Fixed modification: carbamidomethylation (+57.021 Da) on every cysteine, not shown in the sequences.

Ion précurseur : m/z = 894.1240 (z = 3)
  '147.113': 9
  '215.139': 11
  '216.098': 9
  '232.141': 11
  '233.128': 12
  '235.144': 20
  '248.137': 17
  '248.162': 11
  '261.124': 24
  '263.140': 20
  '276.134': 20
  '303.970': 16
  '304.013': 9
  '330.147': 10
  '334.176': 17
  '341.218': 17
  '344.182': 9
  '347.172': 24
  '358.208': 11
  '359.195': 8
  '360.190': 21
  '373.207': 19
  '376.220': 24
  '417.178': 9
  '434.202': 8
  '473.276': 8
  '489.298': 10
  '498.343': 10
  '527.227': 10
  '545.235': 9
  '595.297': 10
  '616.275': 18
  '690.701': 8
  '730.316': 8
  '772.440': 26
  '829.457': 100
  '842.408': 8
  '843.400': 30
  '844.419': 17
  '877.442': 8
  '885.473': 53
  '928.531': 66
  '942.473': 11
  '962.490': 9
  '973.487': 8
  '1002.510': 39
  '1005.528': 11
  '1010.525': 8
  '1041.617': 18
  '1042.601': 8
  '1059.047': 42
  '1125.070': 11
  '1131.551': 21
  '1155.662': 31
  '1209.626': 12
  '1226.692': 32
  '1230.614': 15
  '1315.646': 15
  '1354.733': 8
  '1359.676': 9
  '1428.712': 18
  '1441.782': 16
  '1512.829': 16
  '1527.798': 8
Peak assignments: y2+ at 232.141, y3+ at 347.172, y19++ at 1010.525, y20++ at 1059.047, y23++ at 1209.626, b2+ at 263.140, b3+ at 334.176, b14+ at 1527.798, y3-NH3+ at 330.147, b8-H2O+ at 877.442, a2+ at 235.144
Sequences that fit:
1. YVAVMPPHIGDHPLTGAYTVTLDGR [high]
PTMs: none | Elemental formula: C121H186N32O35S | Cleavages seen: 7 of 24 | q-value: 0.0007 | Species: Bos taurus | Order taken from the database: Y1-V2, V4-M5, P7-L14, T15-L22, G24-R25
Probably mixed in: QFASQANIVGPWIQTK, 2+, precursor 894.48. Ions: y1+ at 147.113, y2+ at 248.162, b2+ at 276.134, y3+ at 376.220, y6+ at 772.440, y7+ at 829.457, y8+ at 928.531, y9+ at 1041.617, y10+ at 1155.662, y11+ at 1226.692, y13+ at 1441.782, y14+ at 1512.829

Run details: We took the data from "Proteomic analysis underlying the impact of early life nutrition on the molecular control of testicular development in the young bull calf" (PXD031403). Biological source: Bos taurus. The sample: material: testes parenchyma. The peptides result from digestion with trypsin. The instrument was Q Exactive, and the fragmentation method was HCD.